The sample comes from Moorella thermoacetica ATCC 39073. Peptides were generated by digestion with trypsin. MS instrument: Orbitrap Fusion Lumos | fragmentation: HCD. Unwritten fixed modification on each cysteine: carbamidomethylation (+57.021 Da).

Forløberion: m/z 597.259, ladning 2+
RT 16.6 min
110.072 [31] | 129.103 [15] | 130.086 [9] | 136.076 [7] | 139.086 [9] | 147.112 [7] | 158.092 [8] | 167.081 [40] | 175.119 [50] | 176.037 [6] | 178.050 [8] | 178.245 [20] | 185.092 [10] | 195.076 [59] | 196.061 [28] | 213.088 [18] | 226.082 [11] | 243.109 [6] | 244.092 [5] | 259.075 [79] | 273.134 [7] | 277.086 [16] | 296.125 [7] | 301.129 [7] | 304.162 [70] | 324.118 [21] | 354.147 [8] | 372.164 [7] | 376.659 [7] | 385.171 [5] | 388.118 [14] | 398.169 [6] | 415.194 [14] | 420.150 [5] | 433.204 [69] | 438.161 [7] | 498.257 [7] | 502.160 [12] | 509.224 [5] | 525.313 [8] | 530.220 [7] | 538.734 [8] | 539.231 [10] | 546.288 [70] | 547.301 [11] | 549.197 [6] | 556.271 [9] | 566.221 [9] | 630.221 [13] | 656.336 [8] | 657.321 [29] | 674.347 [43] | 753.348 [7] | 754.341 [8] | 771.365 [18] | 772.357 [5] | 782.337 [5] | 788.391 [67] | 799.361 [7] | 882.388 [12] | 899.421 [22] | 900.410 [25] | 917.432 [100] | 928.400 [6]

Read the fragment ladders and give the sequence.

With a charge of 2+, the precursor at m/z 597.259 amounts to 1192.503 Da as a neutral molecule.

y series (read from the C-terminus; start 19.018, water plus a proton):
y1 175.119: +156.101 = R
y2 304.162: +129.043 = E
y3 433.204: +129.042 = E
y4 546.288: +113.084 = L/I
y5 674.347: +128.059 = Q
y6 788.391: +114.044 = N
y7 917.432: +129.041 = E
Gap between the last y ion and the whole peptide (MH+): 276.08 = a gap consistent with E + M(+15.99)

Sequence with mass gaps: <gap 276.08>ENQLEER. Any L could be I.

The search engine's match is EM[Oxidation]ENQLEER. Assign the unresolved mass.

276.08 = EM[Oxidation] (calculated 276.078)
Peptide mass: 1192.503 Da (calculated).

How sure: 99%
Peaks accounted for: {"y(1)-NH3+": 158.092, "y(1)+": 175.119, "b(2)-CH4SO+": 213.088, "internal-EN-H2O": 226.082, "internal-NQ": 243.109, "internal-EN": 244.092, "b(2)-H2O+": 259.075, "b(2)+": 277.086, "y(2)+": 304.162, "b(3)-H2O+": 388.118, "y(3)-H2O+": 415.194, "y(3)+": 433.204, "b(4)-H2O+": 502.160, "y(4)+": 546.288, "b(5)-H2O+": 630.221, "y(5)-H2O+": 656.336, "y(5)-NH3+": 657.321, "y(5)+": 674.347, "y(6)-NH3+": 771.365, "y(6)+": 788.391, "y(7)-H2O+": 899.421, "y(7)-NH3+": 900.410, "y(7)+": 917.432}